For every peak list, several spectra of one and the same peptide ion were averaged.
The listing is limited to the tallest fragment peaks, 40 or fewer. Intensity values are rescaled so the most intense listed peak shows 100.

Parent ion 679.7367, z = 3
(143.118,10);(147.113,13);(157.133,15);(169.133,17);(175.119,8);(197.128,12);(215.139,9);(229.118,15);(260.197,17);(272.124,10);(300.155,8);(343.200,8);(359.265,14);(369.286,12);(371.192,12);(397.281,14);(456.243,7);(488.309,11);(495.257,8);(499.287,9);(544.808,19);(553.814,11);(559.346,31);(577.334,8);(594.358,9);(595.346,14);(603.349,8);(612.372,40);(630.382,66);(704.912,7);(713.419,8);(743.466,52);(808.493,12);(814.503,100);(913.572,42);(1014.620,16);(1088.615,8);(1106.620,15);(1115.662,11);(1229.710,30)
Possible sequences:
* IGIITNPVNTTVAIAAEVLK	0.99
Modifications: none; Calculated mass: 2036.1881 Da; Bonds covered: 14 of 19
Fragment matches:
mz,ion
143.118,a2+
147.113,y1+
169.133,internal-PV-CO
197.128,internal-PV
215.139,internal-IT
229.118,internal-EV
260.197,y2+
272.124,internal-AAE
300.155,internal-AEV
359.265,y3+
369.286,a4+
371.192,internal-AAEV
397.281,b4+
488.309,y4+
559.346,y5+
594.358,b6-H2O+
595.346,b6-NH3+
612.372,b6+
630.382,y6+
704.912,y14-NH3++
713.419,y14++
743.466,y7+
808.493,b8+
814.503,y8+
913.572,y9+
1014.620,y10+
1106.620,b11-H2O+
1115.662,y11+
1229.710,y12+

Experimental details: The biological material was derived from Escherichia coli. The spectra were recorded with HCD fragmentation.